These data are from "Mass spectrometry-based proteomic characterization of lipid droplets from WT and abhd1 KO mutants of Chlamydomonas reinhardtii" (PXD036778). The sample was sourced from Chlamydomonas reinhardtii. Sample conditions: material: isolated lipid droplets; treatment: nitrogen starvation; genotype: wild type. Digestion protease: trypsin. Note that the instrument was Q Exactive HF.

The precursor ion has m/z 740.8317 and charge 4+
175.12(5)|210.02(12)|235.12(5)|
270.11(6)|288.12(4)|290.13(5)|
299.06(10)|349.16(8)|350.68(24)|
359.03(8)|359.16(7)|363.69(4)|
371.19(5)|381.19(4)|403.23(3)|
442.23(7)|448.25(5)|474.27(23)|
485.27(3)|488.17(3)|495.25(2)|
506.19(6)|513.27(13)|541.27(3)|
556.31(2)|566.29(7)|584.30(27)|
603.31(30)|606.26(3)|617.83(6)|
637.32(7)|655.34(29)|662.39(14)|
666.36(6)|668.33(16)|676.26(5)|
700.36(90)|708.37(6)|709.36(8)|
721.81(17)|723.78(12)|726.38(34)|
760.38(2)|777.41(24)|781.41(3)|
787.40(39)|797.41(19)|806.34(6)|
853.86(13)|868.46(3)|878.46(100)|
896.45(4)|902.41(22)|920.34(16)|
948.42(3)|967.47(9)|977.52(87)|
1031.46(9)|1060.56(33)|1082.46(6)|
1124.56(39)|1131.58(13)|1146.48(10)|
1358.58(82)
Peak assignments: 700.36 y6, 1358.58 y12, 787.40 y7, 726.38 b9, 603.31 y5, 655.34 b8, 584.30 b7, 350.68 y6²⁺, 474.27 y4, 902.41 y8, 797.41 b10, 853.86 y15²⁺, 513.27 b6, 1146.48 y10, 1031.46 y9, 349.16 internal-PHN, 637.32 b8-H2O, 442.23 b5, 566.29 b7-H2O, 708.37 b9-H2O, 1082.46 y19²⁺, 175.12 y1, 235.12 internal-PH, 371.19 b4, 403.23 y3, 868.46 b11, 485.27 a6, 495.25 b6-H2O, 556.31 a7
Best hit: APTTAAAAAAAEEQPHNPDDEDSPEALDR
Match confidence: high, 99%
PTMs: none
Chemical formula: C121H186N36O51
Share of listed intensity explained: 52%
Cleavages seen: 19 of 28
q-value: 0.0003
Taxon: Chlamydomonas reinhardtii
Order taken from the database: A1-T4, E12-Q14, P15-N17, P18-D19, L27-D28